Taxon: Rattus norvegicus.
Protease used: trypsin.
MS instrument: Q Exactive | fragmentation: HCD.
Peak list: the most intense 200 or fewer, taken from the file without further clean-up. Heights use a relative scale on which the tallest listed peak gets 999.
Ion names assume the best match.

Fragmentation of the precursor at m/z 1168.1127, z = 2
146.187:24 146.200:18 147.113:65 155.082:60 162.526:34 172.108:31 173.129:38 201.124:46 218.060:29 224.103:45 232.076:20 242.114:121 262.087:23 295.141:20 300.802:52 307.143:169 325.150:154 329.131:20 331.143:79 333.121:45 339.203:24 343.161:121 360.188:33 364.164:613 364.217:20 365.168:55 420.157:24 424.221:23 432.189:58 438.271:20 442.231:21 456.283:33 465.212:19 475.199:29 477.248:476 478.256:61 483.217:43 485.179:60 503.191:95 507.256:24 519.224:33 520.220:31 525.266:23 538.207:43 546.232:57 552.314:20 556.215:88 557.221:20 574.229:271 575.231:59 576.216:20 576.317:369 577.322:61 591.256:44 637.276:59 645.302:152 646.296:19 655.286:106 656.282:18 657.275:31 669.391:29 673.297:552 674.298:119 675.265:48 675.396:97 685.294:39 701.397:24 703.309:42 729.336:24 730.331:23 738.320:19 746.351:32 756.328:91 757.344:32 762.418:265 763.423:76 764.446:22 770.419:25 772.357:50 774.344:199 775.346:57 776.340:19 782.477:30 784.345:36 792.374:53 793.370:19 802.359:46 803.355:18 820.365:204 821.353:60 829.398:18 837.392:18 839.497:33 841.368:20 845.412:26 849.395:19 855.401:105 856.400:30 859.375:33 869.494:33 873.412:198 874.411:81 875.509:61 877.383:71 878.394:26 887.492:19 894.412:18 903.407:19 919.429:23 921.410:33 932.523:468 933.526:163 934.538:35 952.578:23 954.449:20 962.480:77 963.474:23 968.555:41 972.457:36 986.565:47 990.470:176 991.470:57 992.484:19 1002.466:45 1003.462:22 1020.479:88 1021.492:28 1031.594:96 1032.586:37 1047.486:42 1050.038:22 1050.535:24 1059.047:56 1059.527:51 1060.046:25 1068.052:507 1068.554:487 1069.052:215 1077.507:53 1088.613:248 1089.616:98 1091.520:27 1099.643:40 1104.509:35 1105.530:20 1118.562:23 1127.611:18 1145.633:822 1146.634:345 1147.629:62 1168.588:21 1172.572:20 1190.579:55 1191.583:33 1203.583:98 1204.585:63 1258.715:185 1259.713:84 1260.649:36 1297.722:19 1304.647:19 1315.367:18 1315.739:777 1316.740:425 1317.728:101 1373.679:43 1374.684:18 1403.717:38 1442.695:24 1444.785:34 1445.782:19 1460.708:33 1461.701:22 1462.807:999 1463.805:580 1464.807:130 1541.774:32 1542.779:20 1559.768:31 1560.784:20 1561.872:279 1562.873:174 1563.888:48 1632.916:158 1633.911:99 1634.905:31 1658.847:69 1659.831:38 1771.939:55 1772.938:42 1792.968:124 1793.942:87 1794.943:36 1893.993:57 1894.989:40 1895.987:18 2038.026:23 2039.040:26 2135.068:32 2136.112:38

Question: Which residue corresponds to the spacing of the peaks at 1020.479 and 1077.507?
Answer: The spacing of 57.028 matches glycine (G), whose residue mass is 57.021.

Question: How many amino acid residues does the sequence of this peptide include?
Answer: 24 residues.

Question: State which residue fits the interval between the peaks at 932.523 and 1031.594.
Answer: Difference 99.071, in line with valine (V) (residue mass 99.068).

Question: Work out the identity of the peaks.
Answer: 147.113 y1 | 307.143 y2 | 364.164 y3 | 477.248 y4 | 576.317 y5 | 762.418 y7 | 875.509 y8 | 932.523 y9 | 1031.594 y10 | 1088.613 y11 | 1145.633 y12 | 1258.715 y13 | 1315.739 y14 | 1462.807 y15 | 1561.872 y16 | 1632.916 y17 | 1893.993 y19 | 2038.026 y21 | 1068.052 y22++ | 201.124 b2 | 442.231 b5 | 703.309 b7 | 774.344 b8 | 873.412 b9 | 1020.479 b10 | 1077.507 b11 | 1190.579 b12 | 1460.708 b16 | 1127.611 y12-H2O | 1297.722 y14-H2O | 1444.785 y15-H2O | 1059.047 y22-H2O++ | 1059.527 y22-NH3++ | 424.221 b5-H2O | 525.266 b6-H2O | 685.294 b7-H2O | 756.328 b8-H2O | 855.401 b9-H2O | 1002.466 b10-H2O | 1172.572 b12-H2O | 1442.695 b16-H2O | 173.129 a2 | 746.351 a8 | 992.484 a10 | 155.082 int PG | 218.060 int GC[Carbamidomethyl] | 224.103 int PGS-H2O | 232.076 int C[Carbamidomethyl]A | 242.114 int PGS | 262.087 int TC[Carbamidomethyl] | 331.143 int C[Carbamidomethyl]AV | 333.121 int TC[Carbamidomethyl]A | 343.161 int TPGS | 420.157 int STC[Carbamidomethyl]A | 432.189 int TC[Carbamidomethyl]AV | 503.191 int PGSTC[Carbamidomethyl] | 574.229 int PGSTC[Carbamidomethyl]A | 365.168 y3 13C | 478.256 y4 13C | 575.231 int PGSTC[Carbamidomethyl]A 13C | 577.322 y5 13C | 763.423 y7 13C | 775.346 b8 13C | 856.400 b9-H2O 13C | 874.411 b9 13C | 933.526 y9 13C | 1003.462 b10-H2O 13C | 1068.554 y22++ 13C | 1069.052 y22++ 13C2 | 1089.616 y11 13C | 1146.634 y12 13C | 1147.629 y12 13C2 | 1191.583 b12 13C | 1259.713 y13 13C | 1316.740 y14 13C | 1445.782 y15-H2O 13C | 1461.701 b16 13C | 1463.805 y15 13C | 1464.807 y15 13C2 | 1562.873 y16 13C | 1563.888 y16 13C2 | 1633.911 y17 13C | 1634.905 y17 13C2 | 1894.989 y19 13C | 1895.987 y19 13C2 | 2039.040 y21 13C

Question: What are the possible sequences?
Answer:
- VTPGSTC[Carbamidomethyl]AVFGLGGVGLSVVIGC[Carbamidomethyl]K (secure, 99%)

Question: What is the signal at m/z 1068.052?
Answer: m/z 1068.052 represents y22++, namely the last 22 residues (PGSTCAVFGLGGVGLSVVIGCK), charge 2+.